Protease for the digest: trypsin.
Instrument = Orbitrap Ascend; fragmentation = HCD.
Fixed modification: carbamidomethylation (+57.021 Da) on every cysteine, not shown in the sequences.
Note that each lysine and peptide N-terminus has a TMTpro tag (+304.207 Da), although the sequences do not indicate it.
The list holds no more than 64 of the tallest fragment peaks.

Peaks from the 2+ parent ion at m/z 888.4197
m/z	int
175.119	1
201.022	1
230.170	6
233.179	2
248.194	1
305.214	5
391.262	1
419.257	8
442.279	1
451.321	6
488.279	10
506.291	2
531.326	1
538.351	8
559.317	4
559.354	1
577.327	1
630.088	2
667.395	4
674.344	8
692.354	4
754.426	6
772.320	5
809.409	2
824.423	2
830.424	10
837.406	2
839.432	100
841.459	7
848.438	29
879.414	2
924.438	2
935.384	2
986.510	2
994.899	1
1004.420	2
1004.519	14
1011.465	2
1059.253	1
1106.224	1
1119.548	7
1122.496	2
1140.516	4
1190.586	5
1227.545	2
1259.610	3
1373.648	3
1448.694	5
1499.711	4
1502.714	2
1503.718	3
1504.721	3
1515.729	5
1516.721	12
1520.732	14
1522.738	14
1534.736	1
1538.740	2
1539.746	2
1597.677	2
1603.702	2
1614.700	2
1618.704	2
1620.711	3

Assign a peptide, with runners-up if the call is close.
NS[+79.9663]ADYSSESK - 0.99

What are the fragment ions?
ion	m/z
y1	451.321
y2	538.351
y3	667.395
y4	754.426
y5	841.459
y6	1004.519
y7	1119.548
y8	1190.586
b1	419.257
b4	772.320
b5	935.384
y6-H2O	986.510
y9-H3PO4	1259.610
b2-H3PO4	488.279
b3-H3PO4	559.317
b4-H3PO4	674.344
b5-H3PO4	837.406
b6-H3PO4	924.438
b7-H3PO4	1011.465
b8-H3PO4	1140.516
b9-H3PO4	1227.545
a1	391.262
precursor-H3PO4++	839.432
precursor-H2O++	879.414
tag ion	305.214

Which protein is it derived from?
Transducin-like enhancer protein 4 (TLE4, Q04727), residues 221 to 230.